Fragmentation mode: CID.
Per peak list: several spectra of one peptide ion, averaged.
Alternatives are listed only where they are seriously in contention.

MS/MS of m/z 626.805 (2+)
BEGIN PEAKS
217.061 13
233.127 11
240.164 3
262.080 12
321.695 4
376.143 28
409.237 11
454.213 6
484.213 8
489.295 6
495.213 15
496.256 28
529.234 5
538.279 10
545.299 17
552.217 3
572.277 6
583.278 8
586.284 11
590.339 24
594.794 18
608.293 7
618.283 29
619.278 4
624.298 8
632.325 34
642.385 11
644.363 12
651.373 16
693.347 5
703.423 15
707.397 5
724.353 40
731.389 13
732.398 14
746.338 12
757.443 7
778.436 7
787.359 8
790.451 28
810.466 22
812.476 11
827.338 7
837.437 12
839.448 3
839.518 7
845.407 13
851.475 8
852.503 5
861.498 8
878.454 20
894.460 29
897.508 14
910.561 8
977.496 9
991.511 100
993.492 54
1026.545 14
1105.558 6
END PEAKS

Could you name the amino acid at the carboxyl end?
Lysine (K).

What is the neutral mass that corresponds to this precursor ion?
Applying (m/z − 1.00728) × 2 yields 1251.595 Da.

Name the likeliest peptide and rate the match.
{"M[+15.9949]NPGIWEYVK": "very high, 99%"}

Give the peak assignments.
409.237 y3, 538.279 y4, 724.353 y5, 837.437 y6, 894.460 y7, 991.511 y8, 496.256 y8^2, 1105.558 y9, 262.080 b2, 529.234 b5, 827.338 b7-NH3, 594.794 prec-CH4SO^2, 618.283 prec-NH3^2, 583.278 int PGIWE, 746.338 int PGIWEY